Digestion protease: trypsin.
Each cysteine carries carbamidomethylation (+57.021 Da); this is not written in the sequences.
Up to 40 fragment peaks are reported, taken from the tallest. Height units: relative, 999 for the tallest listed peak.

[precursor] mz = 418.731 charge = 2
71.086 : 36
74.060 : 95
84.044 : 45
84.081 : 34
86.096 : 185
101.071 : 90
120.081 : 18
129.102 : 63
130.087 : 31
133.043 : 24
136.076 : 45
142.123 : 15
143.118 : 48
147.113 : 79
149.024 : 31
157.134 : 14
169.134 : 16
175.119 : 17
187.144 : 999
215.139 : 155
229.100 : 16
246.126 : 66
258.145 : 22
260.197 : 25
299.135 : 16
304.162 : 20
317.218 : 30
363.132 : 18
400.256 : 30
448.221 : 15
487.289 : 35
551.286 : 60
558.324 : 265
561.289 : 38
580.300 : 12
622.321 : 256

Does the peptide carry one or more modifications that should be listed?
Yes. On the peptide: oxidation on M5.

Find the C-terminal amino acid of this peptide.
Lysine [K].

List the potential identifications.
TLASM(ox)GLK
Estimated confidence: near certain
Other contenders: none in contention

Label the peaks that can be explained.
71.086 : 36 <none>
74.060 : 95 <a1>
84.044 : 45 <none>
84.081 : 34 <immonium K-17>
86.096 : 185 <immonium L/I>
101.071 : 90 <none>
120.081 : 18 <none>
129.102 : 63 <y1-18>
130.087 : 31 <y1-17>
133.043 : 24 <none>
136.076 : 45 <none>
142.123 : 15 <none>
143.118 : 48 <none>
147.113 : 79 <y1>
149.024 : 31 <none>
157.134 : 14 <none>
169.134 : 16 <none>
175.119 : 17 <none>
187.144 : 999 <a2>
215.139 : 155 <b2>
229.100 : 16 <none>
246.126 : 66 <none>
258.145 : 22 <none>
260.197 : 25 <y2>
299.135 : 16 <none>
304.162 : 20 <none>
317.218 : 30 <y3>
363.132 : 18 <internal-ASM(ox)G>
400.256 : 30 <y4-64>
448.221 : 15 <none>
487.289 : 35 <y5-64>
551.286 : 60 <y5>
558.324 : 265 <y6-64>
561.289 : 38 <none>
580.300 : 12 <none>
622.321 : 256 <y6>

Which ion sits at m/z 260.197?
The peak at m/z 260.197 belongs to y2, i.e. the last 2 residues (LK), charge 1+.

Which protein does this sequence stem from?
3-oxoacyl-[acyl-carrier-protein] reductase (BB451_05060, A0AB73QD14, Helicobacter pylori), residues 24 to 31; the same sequence is also encoded elsewhere (other genes: 15).

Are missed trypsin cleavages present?
Zero.